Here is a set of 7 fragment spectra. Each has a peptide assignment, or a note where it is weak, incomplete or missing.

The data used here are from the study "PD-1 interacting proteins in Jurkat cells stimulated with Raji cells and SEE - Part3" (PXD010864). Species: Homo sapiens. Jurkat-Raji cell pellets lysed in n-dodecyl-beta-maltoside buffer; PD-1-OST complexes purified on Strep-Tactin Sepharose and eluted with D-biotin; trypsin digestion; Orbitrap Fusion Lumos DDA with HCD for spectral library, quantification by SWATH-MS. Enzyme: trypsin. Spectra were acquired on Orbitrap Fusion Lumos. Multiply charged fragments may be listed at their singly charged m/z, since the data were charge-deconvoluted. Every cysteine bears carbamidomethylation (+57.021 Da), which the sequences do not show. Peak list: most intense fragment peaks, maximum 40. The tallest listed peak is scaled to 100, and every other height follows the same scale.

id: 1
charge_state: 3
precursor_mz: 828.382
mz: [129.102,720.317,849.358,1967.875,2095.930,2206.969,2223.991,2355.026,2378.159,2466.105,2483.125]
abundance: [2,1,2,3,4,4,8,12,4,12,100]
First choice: KMQQNIQELEEQLEEEESAR + a sodium ion in place of a proton (+21.982 Da) (site open) (0.40); alternatively something else (0.60)
Peak labels: 720.317 -> y(6) | 849.358 -> y(7) | 1967.875 -> y(16) | 2095.930 -> y(17) | 2223.991 -> y(18) | 2355.026 -> y(19) | 2206.969 -> y(18)-NH3 | 2483.125 -> precursor

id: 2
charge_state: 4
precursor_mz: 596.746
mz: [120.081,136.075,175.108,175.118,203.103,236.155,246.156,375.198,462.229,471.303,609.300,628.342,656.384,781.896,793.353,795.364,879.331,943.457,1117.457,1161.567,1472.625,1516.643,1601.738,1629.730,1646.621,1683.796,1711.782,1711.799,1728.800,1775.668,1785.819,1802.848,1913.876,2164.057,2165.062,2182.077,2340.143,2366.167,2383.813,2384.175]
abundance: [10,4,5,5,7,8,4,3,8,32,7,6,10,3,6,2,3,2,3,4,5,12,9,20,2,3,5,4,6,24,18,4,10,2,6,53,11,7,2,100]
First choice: AFVHWYVGEGM(ox)EEGEFSEAR with a calcium ion in place of two protons (+37.947 Da); the site is not settled (0.40); alternatively something else (0.60)
Peak labels: 175.118 -> y(1) | 246.156 -> y(2) | 375.198 -> y(3) | 462.229 -> y(4) | 609.300 -> y(5) | 795.364 -> y(7) | 1646.621 -> b(14) | 1775.668 -> b(15) | 879.331 -> b(15)-H2O(2+) | 120.081 -> immonium F | 136.075 -> immonium Y

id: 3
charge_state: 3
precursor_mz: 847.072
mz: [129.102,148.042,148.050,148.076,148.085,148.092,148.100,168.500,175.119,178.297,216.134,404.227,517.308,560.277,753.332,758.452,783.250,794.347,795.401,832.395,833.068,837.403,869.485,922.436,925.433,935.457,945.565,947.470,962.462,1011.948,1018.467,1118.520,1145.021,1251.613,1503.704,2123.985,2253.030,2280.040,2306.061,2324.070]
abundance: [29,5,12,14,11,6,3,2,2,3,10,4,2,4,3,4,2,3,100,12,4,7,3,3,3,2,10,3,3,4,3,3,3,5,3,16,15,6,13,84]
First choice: SKAEAESLYQSKYEELQITAGR with a calcium ion in place of two protons (+37.947 Da) (unlocalised) (0.40); alternatively something else (0.60)
Peak labels: 175.119 -> y(1) | 404.227 -> y(4) | 517.308 -> y(5) | 758.452 -> y(7) | 925.433 -> y(8) | 962.462 -> y(16)(2+) | 2123.985 -> y(18) | 2253.030 -> y(19) | 2324.070 -> y(20) | 216.134 -> b(2) | 1011.948 -> b(17)(2+) | 1018.467 -> y(17)-NH3(2+) | 2306.061 -> y(20)-H2O

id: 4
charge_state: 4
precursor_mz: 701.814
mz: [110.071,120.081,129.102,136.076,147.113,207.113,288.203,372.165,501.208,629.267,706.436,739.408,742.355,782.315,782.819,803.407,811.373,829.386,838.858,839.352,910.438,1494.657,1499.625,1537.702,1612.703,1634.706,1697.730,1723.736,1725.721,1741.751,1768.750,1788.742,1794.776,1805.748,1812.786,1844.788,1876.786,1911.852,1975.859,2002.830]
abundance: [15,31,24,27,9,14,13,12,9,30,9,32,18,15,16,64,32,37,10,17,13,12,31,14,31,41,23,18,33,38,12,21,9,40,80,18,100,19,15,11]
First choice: unknown

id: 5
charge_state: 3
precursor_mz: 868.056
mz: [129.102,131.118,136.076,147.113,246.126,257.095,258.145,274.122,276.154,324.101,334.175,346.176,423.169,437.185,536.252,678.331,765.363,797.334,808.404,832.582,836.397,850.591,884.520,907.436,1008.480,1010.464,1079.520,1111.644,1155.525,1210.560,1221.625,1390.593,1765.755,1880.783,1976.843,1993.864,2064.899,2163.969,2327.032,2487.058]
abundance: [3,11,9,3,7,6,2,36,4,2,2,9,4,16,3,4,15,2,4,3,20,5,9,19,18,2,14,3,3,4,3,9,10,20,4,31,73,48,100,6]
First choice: LCYVALDFEQEMAMAASSSSLEK and a sodium ion in place of a proton (+21.982 Da), position not fixed by the fragments (0.40); alternatively something else (0.60)
Peak labels: 147.113 -> y(1) | 276.154 -> y(2) | 808.404 -> y(8) | 274.122 -> b(2) | 437.185 -> b(3) | 536.252 -> b(4) | 1390.593 -> b(11) | 129.102 -> y(1)-H2O | 258.145 -> y(2)-H2O | 246.126 -> a(2) | 334.175 -> internal YVA | 423.169 -> internal CYV | 136.076 -> immonium Y

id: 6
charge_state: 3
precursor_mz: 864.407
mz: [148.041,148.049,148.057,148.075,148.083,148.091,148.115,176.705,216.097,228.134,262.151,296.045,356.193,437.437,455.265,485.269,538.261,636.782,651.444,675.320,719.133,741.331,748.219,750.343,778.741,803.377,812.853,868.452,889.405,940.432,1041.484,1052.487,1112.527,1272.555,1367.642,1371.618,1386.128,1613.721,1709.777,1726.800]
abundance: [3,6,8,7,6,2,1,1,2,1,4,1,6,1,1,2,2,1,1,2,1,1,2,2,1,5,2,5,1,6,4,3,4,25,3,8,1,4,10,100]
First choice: not identified

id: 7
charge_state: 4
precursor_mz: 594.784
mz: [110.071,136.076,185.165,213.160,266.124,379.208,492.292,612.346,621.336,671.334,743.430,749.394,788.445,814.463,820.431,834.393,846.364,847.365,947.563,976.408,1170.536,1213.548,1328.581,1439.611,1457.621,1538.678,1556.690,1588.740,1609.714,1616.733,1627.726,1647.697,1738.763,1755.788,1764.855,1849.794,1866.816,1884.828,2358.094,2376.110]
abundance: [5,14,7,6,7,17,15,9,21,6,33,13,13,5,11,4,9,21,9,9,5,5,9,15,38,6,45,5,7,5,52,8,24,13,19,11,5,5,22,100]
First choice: HQILEQAVEDYAETVHQLSK, carrying a calcium ion in place of two protons (+37.947 Da) at an undetermined site (0.40); alternatively something else (0.60)
Peak labels: 612.346 -> y(5) | 1328.581 -> y(11) | 1457.621 -> y(12) | 1556.690 -> y(13) | 1627.726 -> y(14) | 1755.788 -> y(15) | 1884.828 -> y(16) | 266.124 -> b(2) | 379.208 -> b(3) | 492.292 -> b(4) | 621.336 -> b(5) | 749.394 -> b(6) | 820.431 -> b(7) | 1439.611 -> y(12)-H2O | 1538.678 -> y(13)-H2O | 1609.714 -> y(14)-H2O | 1738.763 -> y(15)-NH3 | 1866.816 -> y(16)-H2O | 1647.697 -> b(14)-H2O | 2376.110 -> precursor | 110.071 -> immonium H | 136.076 -> immonium Y